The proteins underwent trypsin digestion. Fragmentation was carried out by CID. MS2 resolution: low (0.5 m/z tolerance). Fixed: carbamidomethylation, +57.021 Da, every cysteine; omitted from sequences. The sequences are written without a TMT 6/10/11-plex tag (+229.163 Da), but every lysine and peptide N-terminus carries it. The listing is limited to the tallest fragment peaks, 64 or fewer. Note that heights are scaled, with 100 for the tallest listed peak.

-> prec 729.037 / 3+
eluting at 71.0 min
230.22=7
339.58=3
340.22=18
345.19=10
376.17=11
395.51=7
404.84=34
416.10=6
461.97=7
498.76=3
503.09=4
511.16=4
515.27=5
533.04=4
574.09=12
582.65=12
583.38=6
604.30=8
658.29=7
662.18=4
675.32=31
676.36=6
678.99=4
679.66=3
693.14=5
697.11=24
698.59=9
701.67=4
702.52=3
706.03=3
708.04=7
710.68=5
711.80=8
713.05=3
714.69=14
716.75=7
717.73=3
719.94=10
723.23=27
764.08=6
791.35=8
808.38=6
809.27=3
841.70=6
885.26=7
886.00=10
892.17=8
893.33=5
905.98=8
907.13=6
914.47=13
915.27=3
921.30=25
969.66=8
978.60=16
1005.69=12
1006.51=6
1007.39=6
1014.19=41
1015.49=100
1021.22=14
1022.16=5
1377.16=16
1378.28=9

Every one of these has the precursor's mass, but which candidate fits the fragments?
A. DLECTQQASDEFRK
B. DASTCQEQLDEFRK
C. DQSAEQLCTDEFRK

B

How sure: 99%
Assigned peaks: y3++ (340.22) | b1 (345.19) | y1 (376.17) | y4++ (404.84) | b2 (416.10) | b3 (503.09) | b7++ (511.16) | y7-NH3++ or y7-H2O++ (574.09) | y7++ (582.65) | b4 (604.30) | y3-NH3 (662.18) | y9++ (711.80) | prec-H2O+++ (723.23) | b5 (764.08) | y10++ or y4-NH3 (791.35) | y4 (808.38) | y4 M+1 (809.27) | y11++ (841.70) | y12++ (885.26) | b6 (892.17) | b6 M+1 (893.33) | y13++ (921.30) | b7 (1021.22) | b7 M+1 (1022.16)